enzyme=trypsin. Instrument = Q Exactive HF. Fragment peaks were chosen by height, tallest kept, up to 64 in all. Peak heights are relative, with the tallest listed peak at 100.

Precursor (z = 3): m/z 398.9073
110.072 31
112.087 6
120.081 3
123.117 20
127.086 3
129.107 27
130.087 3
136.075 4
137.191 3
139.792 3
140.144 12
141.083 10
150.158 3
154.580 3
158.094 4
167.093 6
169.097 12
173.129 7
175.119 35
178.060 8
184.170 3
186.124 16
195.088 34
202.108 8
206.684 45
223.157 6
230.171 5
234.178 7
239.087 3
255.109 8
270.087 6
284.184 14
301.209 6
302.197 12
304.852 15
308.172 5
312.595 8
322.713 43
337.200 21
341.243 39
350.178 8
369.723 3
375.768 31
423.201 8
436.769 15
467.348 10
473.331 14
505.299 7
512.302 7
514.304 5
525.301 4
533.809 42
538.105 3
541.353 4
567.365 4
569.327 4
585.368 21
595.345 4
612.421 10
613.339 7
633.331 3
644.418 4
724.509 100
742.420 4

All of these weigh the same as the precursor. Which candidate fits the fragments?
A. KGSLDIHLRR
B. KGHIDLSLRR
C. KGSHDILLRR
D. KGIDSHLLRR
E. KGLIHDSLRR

KGHIDLSLRR, choice B. Series b and y, matched ions: 4 for A, 7 for B, 4 for C, 4 for D and 4 for E.

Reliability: very strong
Identified fragments: immonium H (110.072), immonium R-NH3 (112.087), y1-NH3 (158.094), b2-NH3 (169.097), y1 (175.119), b2 (186.124), int GHI (308.172), y5 2+ (322.713), y8 3+ (337.200), int GHID (423.201), y7 2+ (436.769), y8 2+ (505.299), y4-NH3 (514.304), y9-NH3 2+ (525.301), y9 2+ (533.809), y5 (644.418), y6-NH3 (742.420)